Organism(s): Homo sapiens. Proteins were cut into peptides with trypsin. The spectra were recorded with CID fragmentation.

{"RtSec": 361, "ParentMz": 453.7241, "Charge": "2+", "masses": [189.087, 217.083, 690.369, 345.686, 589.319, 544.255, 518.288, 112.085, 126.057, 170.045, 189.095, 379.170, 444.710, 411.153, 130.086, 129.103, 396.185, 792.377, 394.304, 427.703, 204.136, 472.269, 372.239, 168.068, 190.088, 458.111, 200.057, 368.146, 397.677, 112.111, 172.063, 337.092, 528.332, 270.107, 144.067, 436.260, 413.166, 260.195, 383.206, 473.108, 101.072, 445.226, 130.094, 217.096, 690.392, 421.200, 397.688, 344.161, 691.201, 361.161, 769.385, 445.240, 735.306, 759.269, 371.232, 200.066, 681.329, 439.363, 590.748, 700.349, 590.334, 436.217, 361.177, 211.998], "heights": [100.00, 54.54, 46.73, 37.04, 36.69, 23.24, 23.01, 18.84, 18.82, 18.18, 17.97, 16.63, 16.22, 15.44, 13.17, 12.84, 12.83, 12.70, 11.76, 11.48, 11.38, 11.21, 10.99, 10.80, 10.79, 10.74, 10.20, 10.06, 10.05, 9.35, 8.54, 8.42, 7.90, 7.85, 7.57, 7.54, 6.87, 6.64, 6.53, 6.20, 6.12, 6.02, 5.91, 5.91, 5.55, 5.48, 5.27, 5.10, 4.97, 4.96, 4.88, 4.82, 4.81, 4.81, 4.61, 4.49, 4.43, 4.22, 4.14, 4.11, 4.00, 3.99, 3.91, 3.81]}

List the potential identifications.
SETAEELK (90%)

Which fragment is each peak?
260.195 -> y2, 518.288 -> y4, 589.319 -> y5, 690.369 -> y6, 345.686 -> y6^2+, 217.083 -> b2, 129.103 -> y1-18, 130.086 -> y1-17, 371.232 -> y3-18, 189.087 -> a2, 444.710 -> precursor-18^2+

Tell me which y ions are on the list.
y2, y4, y5 and y6.

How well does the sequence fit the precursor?
-0.6 ppm, based on a calculated m/z of 453.7244.

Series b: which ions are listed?
b2.

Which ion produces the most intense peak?
m/z 189.087 = a2; the first 2 residues (SE), charge 1+, minus CO.